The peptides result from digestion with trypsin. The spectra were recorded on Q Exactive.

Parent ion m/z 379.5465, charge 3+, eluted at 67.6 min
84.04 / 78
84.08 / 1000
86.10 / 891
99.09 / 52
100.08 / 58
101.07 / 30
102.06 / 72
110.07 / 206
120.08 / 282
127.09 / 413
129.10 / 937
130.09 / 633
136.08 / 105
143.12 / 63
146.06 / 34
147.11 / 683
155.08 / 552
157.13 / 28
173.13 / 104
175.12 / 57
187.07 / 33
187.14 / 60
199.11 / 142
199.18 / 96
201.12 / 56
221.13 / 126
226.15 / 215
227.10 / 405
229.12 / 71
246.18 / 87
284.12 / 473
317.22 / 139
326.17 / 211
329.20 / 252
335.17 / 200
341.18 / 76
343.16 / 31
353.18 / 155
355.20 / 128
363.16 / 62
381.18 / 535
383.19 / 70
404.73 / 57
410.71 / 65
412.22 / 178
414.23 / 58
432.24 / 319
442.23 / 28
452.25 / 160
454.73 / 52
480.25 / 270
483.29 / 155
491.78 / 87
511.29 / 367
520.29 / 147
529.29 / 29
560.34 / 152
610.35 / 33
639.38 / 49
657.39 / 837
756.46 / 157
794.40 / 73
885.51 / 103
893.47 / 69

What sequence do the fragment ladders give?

Precursor m/z 379.5465, charge 3+, neutral mass 1135.618 Da.

Take water plus a proton (19.018) as the start and read the y series from the C-terminus:
y1 147.11: +128.09 = K
y2 246.18: +99.07 = V
y3 317.22: +71.04 = A
y4 432.24: +115.02 = D
y5 560.34: +128.10 = K
y6 657.39: +97.05 = P
y7 756.46: +99.07 = V
y8 885.51: +129.05 = E
Gap between the last y ion and the whole peptide (MH+): 251.11 = a gap that could be H + N

The b series is read from the N-terminus and starts from a proton (1.007):
b2 155.08: +154.07 = a gap that could be G + P
b4 381.18: +226.10 = a gap that could be E + P
b5 480.25: +99.07 = V

Across the two ladders, b 155.08 to the complement of y 885.51: 97.04 = P

Together the steps give <154.07>PEVPKDAVK, with each open stretch written as its mass.

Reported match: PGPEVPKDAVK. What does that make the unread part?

154.07 = PG (calculated 154.074)
Whole peptide: calculated 1135.624 Da, measured 1135.618.

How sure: very strong, 99%
Marked peaks: 84.04 = immonium E-H2O, 84.08 = immonium K-NH3, 102.06 = immonium E, 127.09 = a2, 129.10 = y1-H2O, 130.09 = y1-NH3, 147.11 = y1, 155.08 = b2, 187.07 = int. DA, 199.11 = int. PE-CO, 201.12 = int. EV-CO, 226.15 = int. PK, 227.10 = int. PE, 229.12 = int. EV, 246.18 = y2, 284.12 = int. GPE, 317.22 = y3, 326.17 = int. PEV, 329.20 = y6++, 341.18 = int. PKD, 353.18 = a4, 363.16 = b4-H2O, 381.18 = b4, 383.19 = int. GPEV, 410.71 = b8++, 412.22 = int. PKDA, 414.23 = y4-H2O, 432.24 = y4, 452.25 = a5, 480.25 = b5, 491.78 = y9++, 511.29 = y10-H2O++, 520.29 = y10++, 560.34 = y5, 639.38 = y6-H2O, 657.39 = y6, 756.46 = y7, 885.51 = y8